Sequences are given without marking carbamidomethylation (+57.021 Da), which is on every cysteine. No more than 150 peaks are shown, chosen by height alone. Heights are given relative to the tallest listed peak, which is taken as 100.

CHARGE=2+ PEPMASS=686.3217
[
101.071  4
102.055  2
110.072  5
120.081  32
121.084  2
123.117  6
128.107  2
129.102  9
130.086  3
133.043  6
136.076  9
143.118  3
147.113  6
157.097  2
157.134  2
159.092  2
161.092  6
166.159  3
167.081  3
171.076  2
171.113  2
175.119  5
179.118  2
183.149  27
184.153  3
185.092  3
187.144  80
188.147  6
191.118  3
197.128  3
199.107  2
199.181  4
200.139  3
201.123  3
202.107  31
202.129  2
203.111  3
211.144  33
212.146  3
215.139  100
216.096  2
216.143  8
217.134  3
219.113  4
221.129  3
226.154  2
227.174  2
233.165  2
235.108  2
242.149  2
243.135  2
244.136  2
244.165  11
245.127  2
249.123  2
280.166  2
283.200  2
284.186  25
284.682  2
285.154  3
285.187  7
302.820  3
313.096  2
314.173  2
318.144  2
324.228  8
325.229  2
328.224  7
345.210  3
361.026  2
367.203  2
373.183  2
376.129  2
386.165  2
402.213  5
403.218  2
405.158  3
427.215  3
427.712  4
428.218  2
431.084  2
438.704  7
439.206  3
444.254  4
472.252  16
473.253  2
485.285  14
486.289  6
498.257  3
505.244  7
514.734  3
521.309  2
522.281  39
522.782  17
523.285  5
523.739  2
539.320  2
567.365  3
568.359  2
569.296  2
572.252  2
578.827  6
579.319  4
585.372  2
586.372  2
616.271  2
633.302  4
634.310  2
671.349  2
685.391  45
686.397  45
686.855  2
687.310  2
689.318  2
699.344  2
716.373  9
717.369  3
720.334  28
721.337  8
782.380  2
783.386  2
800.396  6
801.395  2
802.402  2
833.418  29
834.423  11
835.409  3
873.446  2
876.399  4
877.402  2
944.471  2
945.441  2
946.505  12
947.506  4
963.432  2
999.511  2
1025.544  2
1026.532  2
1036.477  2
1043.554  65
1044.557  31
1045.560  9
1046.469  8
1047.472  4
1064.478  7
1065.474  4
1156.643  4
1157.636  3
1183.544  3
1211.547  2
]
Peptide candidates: {"DRTVPFCSTFAA": "probable, 85%", "anything else": "outside chance, 15%"}
Modified residues: only the fixed ones | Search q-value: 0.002 | Source protein: Transketolase (Tkt, P40142) | Protein positions: 380-391 | Organism: Mus musculus | Termini: one end was not made by the enzyme | Residues the ladder does not order: D1-T3
Peak labels: imm(F) (120.081), b4 (472.252), b6 (716.373), b9-18 (1046.469), b9 (1064.478), b7^2 (438.704), y2 (161.092), imm(C(cam)) (133.043), b7 (876.399), b9 isotope (1065.474), b9-18 isotope (1047.472), a4 (444.254), b6 isotope (717.369), b7^2 isotope (439.206), b8 (963.432), b10 (1211.547), b7 isotope (877.402), imm(F) isotope (121.084), b4 isotope (473.253), b5 (569.296), b9-18^2 (523.739), b6-17 (699.344), b3 (373.183)

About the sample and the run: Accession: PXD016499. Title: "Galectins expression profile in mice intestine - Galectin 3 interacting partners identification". The sample material stems from Mus musculus. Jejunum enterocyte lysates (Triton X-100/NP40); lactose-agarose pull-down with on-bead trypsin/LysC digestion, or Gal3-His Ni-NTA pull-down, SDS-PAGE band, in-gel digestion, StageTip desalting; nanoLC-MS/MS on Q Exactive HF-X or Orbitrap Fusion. Recorded for this sample: strain: C57BL/6; material: jejunum enterocytes. The digesting enzyme was trypsin. For these spectra the fragmentation method was HCD.